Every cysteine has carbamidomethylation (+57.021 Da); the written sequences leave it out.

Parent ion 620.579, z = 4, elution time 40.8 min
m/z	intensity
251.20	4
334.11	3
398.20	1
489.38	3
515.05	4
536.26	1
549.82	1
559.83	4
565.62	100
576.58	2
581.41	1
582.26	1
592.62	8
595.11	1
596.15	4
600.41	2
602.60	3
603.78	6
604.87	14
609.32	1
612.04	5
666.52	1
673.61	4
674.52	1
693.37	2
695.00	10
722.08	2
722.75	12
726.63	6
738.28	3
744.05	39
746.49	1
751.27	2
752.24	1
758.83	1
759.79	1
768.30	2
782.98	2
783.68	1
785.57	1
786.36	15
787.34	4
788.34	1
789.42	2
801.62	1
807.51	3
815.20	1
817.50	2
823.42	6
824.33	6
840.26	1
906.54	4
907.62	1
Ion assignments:
y3: 489.38
y5: 673.61
y8^2: 515.05
y14^3: 565.62
y18^3: 695.00
y19^3: 744.05
b2: 251.20
b7: 786.36
b14^2: 782.98
y5 isotope: 674.52
b7 isotope: 787.34
Proposed peptides: {"LHM(ox)GTDDVRLAPELNQAIWKR": "high"}
Modifications: oxidation on M3; Theoretical neutral mass: 2478.2802 Da; Matched intensity: 60%; Backbone bonds with an ion: 7 of 20; Protein match: Large ribosomal subunit protein eL31A (RPL31A, P0C2H8); Location: 42-62; Taxon: Saccharomyces cerevisiae; Order taken from the database: L1-H2, G4-D7, V8-E13, N15-Q16, A17-I18, W19-R21

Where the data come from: The sample under study is from Saccharomyces cerevisiae. Conditions of this sample: material: whole cells; medium: SD medium pH 4.0 with arginine and lysine; time: 1 h; extract: SDS-PAGE gel slice, trypsin digest; silac mix: light untreated control and heavy 1 mM NaNO2. Digestion enzyme: trypsin. Instrument: LTQ Orbitrap (fragmentation by CID). Expect fragment mass errors of up to 0.5 m/z.